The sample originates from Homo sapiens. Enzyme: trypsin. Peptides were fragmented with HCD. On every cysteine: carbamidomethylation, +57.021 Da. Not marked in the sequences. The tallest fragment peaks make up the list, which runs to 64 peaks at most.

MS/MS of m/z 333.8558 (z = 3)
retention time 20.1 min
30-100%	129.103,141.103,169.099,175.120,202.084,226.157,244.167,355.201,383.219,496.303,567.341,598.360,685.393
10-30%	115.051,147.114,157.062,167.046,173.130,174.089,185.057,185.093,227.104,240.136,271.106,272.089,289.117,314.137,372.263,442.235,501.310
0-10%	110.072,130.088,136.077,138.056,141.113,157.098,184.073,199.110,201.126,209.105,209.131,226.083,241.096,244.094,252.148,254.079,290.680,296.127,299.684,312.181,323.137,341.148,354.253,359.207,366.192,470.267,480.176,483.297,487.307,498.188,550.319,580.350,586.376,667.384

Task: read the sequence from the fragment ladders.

Precursor m/z = 333.8558, charge = 3+, neutral mass = 998.546 Da.

Reading the y ions from the C-terminus, with water plus a proton (19.018) as the start:
y1 147.114: +128.096 = K
y2 244.167: +97.053 = P
y3 372.263: +128.096 = K
y4 501.310: +129.047 = E
y5 598.360: +97.050 = P
y6 685.393: +87.033 = S
Subtract the last y ion from the whole peptide (MH+): 314.16 = a gap that may be K + W (this step gives no order)

Partial sequence: [gap 314.16]SPEKPK.

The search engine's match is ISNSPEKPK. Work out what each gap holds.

314.16 Da is ISN, whose residues add up to 314.159.
Its calculated mass is 998.540 Da, and the precursor gives 998.546.

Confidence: high
Peaks accounted for: y1-H2O+ (129.103), y1-NH3+ (130.088), y1+ (147.114), a2+ (173.130), b2+ (201.126), y2-H2O+ (226.157), y2+ (244.167), internal-SNS-H2O (271.106), internal-SNS (289.117), y5-H2O++ (290.680), internal-SPE-H2O (296.127), y5++ (299.684), internal-SPE (314.137), y3-H2O+ (354.253), internal-PEK (355.201), y3+ (372.263), internal-SPEK (442.235), y4-H2O+ (483.297), y4+ (501.310), y5-H2O+ (580.350), y5+ (598.360), y6-H2O+ (667.384), y6+ (685.393)